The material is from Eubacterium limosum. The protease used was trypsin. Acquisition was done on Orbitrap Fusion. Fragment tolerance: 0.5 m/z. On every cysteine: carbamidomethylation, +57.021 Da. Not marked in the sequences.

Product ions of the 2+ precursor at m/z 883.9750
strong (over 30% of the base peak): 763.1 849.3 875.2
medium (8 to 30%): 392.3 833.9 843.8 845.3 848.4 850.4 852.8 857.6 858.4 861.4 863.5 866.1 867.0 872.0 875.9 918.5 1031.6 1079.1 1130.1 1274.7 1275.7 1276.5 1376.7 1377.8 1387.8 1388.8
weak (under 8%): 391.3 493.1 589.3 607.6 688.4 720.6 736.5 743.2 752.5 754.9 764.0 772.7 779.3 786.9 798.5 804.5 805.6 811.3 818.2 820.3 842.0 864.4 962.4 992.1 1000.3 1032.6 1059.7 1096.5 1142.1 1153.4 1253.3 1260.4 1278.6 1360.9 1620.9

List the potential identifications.
ELHLNEIDDVVVLMK (confidence 99%)

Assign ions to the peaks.
y3 = 391.3, y6 = 688.4, y8 = 918.5, y9 = 1031.6, y11 = 1274.7, y12 = 1387.8, y13^2+ = 763.1, b7 = 849.3, b12 = 1376.7, parent-H2O^2+ = 875.2, parent-NH3^2+ = 875.9, b7 isotope = 850.4, y9 isotope = 1032.6, y11 isotope = 1275.7

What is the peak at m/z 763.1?
The annotation at m/z 763.1 is y13^2+, which stands for the last 13 residues (HLNEIDDVVVLMK), charge 2+.